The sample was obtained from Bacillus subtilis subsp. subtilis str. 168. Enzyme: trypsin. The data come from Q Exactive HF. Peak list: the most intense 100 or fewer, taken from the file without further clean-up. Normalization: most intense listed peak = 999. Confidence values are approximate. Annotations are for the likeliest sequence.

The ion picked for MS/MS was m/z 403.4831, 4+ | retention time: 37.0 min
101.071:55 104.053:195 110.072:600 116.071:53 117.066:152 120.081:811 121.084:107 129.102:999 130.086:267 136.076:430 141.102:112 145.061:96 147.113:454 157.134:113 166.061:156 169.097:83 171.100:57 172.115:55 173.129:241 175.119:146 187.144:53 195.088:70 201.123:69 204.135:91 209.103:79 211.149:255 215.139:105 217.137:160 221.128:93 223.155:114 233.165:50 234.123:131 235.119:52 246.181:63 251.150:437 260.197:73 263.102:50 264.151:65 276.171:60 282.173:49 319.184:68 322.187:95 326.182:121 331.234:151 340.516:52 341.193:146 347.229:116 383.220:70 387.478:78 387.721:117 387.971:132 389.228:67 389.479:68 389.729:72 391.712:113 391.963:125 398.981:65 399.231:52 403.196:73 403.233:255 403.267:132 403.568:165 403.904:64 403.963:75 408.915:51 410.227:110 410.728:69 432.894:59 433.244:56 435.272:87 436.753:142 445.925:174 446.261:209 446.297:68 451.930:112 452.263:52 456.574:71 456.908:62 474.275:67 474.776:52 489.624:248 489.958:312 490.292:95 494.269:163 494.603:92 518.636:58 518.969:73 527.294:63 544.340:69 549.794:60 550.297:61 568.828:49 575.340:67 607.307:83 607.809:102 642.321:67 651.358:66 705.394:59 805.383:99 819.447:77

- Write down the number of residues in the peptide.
  15 residues.

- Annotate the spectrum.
  m/z 110.07: imm(H)
m/z 117.07: a2
m/z 129.10: y1-H2O
m/z 130.09: y1-NH3
m/z 145.06: b2
m/z 147.11: y1
m/z 215.14: y4-NH3++
m/z 246.18: y2
m/z 347.23: y3
m/z 389.23: y14++++
m/z 389.48: y14++++ iso1
m/z 389.73: y14++++ iso2
m/z 398.98: precursor-H2O++++
m/z 399.23: precursor-NH3++++
m/z 408.92: y11+++
m/z 446.30: y4
m/z 451.93: y12+++
m/z 452.26: y12+++ iso1
m/z 489.62: y13+++
m/z 489.96: y13+++ iso1
m/z 490.29: y13+++ iso2
m/z 518.64: y14+++
m/z 518.97: y14+++ iso1
m/z 544.34: y10++
m/z 575.34: y5

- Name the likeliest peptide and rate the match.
    GSIEHGLKTLEVTVK | 99%